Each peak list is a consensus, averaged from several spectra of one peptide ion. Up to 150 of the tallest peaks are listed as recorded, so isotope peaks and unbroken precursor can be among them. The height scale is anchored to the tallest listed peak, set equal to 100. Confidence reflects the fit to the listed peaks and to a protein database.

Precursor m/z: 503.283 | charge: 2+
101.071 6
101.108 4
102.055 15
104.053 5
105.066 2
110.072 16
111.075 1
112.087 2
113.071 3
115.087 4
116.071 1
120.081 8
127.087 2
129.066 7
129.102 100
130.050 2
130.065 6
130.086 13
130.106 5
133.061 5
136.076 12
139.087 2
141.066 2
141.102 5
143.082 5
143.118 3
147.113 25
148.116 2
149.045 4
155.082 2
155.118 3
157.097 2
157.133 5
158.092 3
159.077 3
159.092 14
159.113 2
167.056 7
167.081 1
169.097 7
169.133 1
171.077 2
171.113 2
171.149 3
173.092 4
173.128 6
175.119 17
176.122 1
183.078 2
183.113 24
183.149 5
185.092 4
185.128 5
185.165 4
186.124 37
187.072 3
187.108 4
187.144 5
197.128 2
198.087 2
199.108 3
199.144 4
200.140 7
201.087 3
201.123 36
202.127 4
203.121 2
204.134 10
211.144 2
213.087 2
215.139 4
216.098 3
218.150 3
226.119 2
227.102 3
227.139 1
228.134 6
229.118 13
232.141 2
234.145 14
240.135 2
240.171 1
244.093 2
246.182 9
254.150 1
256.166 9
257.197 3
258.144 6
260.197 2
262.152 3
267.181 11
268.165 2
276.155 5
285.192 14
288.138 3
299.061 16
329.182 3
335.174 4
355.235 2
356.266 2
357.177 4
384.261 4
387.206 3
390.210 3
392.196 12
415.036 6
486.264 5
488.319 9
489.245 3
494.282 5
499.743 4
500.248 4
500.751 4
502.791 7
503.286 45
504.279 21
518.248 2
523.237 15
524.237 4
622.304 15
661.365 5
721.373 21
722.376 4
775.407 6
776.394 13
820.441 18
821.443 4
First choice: GKVVVMGMGK
Assignment confidence: 99%
Mods: none; Monoisotopic mass: 1004.5511 Da; Share of listed intensity explained: 43%; Bonds covered: 8 of 9; Protein match: Arabinose 5-phosphate isomerase KdsD (kdsD, P45395); Location: 50-59; Taxon: Escherichia coli; Residues the ladder does not order: G1-K2
Annotated peaks: 101.108 = immonium K, 104.053 = immonium M, 129.102 = y1-H2O, 130.086 = y1-NH3, 147.113 = y1, 148.116 = y1 iso1, 169.097 = b2-NH3, 186.124 = b2, 187.108 = y2-NH3, 204.134 = y2, 257.197 = a3, 267.181 = b3-H2O, 268.165 = b3-NH3, 285.192 = b3, 288.138 = int(VMG), 335.174 = y3, 356.266 = a4, 384.261 = b4, 387.206 = int(VVMG), 392.196 = y4, 494.282 = p-H2O^2+, 503.286 = p^2+, 523.237 = y5, 524.237 = y5 iso1, 622.304 = y6, 721.373 = y7, 722.376 = y7 iso1, 820.441 = y8, 821.443 = y8 iso1

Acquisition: This sample is of Escherichia coli origin. The fragments were produced by HCD.